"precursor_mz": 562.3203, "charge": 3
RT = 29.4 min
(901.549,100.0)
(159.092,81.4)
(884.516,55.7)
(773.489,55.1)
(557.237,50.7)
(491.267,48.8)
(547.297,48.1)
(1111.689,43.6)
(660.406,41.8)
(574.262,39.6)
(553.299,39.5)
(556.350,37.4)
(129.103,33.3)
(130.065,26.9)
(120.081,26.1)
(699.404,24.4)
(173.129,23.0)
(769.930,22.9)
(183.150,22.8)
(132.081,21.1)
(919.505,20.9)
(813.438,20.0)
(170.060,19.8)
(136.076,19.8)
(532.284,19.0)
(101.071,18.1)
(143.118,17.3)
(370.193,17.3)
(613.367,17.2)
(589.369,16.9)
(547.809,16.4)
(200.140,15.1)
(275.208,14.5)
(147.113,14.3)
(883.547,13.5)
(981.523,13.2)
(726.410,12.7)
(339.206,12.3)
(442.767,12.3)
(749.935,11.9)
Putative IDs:
- WTTANPIQLANSIKK [99%]
PTMs: none | Share of listed intensity explained: 62% | Backbone bonds with an ion: 10 of 14 | From protein: 2-oxoglutarate oxidoreductase beta subunit (korB, Q6LXN3) | Position in protein: 171-185 | Taxon: Methanococcus maripaludis | Neutral mass: 1683.939 Da
Identified fragments:
(901.549,100.0) "y8"
(159.092,81.4) "imm W"
(884.516,55.7) "y8-NH3"
(773.489,55.1) "y7"
(557.237,50.7) "b5-NH3"
(491.267,48.8) "unknown"
(547.297,48.1) "unknown"
(1111.689,43.6) "y10"
(660.406,41.8) "y6"
(574.262,39.6) "b5"
(553.299,39.5) "unknown"
(556.350,37.4) "y10++"
(129.103,33.3) "y1-H2O"
(130.065,26.9) "unknown"
(120.081,26.1) "unknown"
(699.404,24.4) "y13++"
(173.129,23.0) "unknown"
(769.930,22.9) "b14++"
(183.150,22.8) "unknown"
(132.081,21.1) "unknown"
(919.505,20.9) "unknown"
(813.438,20.0) "unknown"
(170.060,19.8) "unknown"
(136.076,19.8) "unknown"
(532.284,19.0) "unknown"
(101.071,18.1) "imm Q"
(143.118,17.3) "unknown"
(370.193,17.3) "unknown"
(613.367,17.2) "y11++"
(589.369,16.9) "y5"
(547.809,16.4) "unknown"
(200.140,15.1) "unknown"
(275.208,14.5) "y2"
(147.113,14.3) "y1"
(883.547,13.5) "y8-H2O"
(981.523,13.2) "unknown"
(726.410,12.7) "unknown"
(339.206,12.3) "internal PIQ"
(442.767,12.3) "y8-NH3++"
(749.935,11.9) "y14++"

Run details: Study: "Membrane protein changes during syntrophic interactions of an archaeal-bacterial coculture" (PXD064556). The study covers Nitratidesulfovibrio vulgaris str. Hildenborough and Methanococcus maripaludis S2. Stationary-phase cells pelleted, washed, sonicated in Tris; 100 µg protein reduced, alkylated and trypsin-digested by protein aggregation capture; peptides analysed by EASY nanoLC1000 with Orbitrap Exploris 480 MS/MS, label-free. Sample details: treatment: monoculture; material: whole cells; medium: CCMA medium, anaerobic, 37 °C; time: stationary phase. Digested with trypsin. The instrument in this experiment was Orbitrap Exploris 480; ions were fragmented by HCD.